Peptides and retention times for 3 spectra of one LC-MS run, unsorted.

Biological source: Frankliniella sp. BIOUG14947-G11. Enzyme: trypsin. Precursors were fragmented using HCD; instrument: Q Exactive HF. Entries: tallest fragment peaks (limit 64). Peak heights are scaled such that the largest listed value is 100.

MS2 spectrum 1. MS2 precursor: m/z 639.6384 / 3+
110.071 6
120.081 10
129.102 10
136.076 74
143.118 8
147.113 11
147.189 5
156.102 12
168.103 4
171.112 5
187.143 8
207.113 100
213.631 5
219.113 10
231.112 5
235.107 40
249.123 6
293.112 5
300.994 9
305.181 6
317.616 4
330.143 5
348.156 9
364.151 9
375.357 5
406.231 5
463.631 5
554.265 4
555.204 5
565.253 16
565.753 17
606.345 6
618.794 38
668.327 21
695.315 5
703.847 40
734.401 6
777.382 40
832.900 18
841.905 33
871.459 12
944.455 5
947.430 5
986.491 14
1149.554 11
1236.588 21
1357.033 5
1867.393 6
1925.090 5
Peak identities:
| m/z | ion |
|---|---|
| 147.113 | y1 |
| 305.181 | y3 |
| 406.231 | y4 |
| 606.345 | y5 |
| 734.401 | y6 |
| 871.459 | y7 |
| 986.491 | y8 |
| 703.847 | y12++ |
| 777.382 | y13++ |
| 841.905 | y14++ |
| 235.107 | b2 |
| 364.151 | b3 |
| 129.102 | y1-H2O |
| 832.900 | y14-H2O++ |
| 207.113 | a2 |
| 293.112 | YE internal |
| 110.071 | imm. H |
| 120.081 | imm. F |
| 136.076 | imm. Y |
Best hit: AYEFSVSFDHQK(+72.02)TSAK (0.90)
tR = 35.4 min

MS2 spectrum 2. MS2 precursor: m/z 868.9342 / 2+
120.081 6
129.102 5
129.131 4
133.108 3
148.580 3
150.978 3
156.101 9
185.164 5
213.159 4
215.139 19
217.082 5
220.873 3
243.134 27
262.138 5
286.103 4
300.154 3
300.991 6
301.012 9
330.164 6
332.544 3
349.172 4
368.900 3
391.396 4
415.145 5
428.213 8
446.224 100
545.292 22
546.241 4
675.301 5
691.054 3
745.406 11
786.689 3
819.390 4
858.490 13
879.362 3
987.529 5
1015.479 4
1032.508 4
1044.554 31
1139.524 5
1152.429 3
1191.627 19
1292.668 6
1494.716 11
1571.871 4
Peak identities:
| m/z | ion |
|---|---|
| 262.138 | y2 |
| 349.172 | y3 |
| 446.224 | y4 |
| 545.292 | y5 |
| 745.406 | y6 |
| 858.490 | y7 |
| 987.529 | y8 |
| 1044.554 | y9 |
| 1191.627 | y10 |
| 1292.668 | y11 |
| 1494.716 | y13 |
| 243.134 | b2 |
| 330.164 | b3 |
| 546.241 | b5 |
| 879.362 | b8 |
| 129.102 | y1-H2O |
| 428.213 | y4-H2O |
| 675.301 | b6-H2O |
| 215.139 | a2 |
| 217.082 | ES internal |
| 300.154 | GEL internal |
| 120.081 | imm. F |
Best hit: LESDTFGELK(+72.02)VPSDK (0.90)
tR = 51.9 min

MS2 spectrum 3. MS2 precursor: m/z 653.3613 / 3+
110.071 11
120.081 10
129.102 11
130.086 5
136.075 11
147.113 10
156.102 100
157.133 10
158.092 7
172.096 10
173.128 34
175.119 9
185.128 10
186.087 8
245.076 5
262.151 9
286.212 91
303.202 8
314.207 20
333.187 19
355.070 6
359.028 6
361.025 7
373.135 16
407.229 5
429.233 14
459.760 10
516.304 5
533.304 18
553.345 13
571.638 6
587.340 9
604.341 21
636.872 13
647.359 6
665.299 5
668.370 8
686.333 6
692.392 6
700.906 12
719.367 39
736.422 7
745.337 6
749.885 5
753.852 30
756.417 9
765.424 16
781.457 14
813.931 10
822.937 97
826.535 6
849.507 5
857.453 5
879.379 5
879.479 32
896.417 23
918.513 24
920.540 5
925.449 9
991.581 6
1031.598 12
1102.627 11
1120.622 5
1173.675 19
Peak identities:
| m/z | ion |
|---|---|
| 147.113 | y1 |
| 303.202 | y3 |
| 553.345 | y5 |
| 668.370 | y6 |
| 781.457 | y7 |
| 918.513 | y8 |
| 459.760 | y8++ |
| 1031.598 | y9 |
| 516.304 | y9++ |
| 1102.627 | y10 |
| 1173.675 | y11 |
| 587.340 | y11++ |
| 636.872 | y12++ |
| 700.906 | y13++ |
| 765.424 | y14++ |
| 822.937 | y15++ |
| 879.479 | y16++ |
| 314.207 | b2 |
| 429.233 | b3 |
| 686.333 | b5 |
| 129.102 | y1-H2O |
| 130.086 | y1-NH3 |
| 692.392 | y13-NH3++ |
| 756.417 | y14-H2O++ |
| 813.931 | y15-H2O++ |
| 173.128 | a1 |
| 286.212 | a2 |
| 647.359 | parent-H2O+++ |
| 157.133 | AL-CO internal |
| 185.128 | AL internal |
| 245.076 | DE internal |
| 373.135 | DEQ internal |
| 110.071 | imm. H |
Best hit: K(+72.02)LDEQVAALHLDHLGVK (0.90)
tR = 47.6 min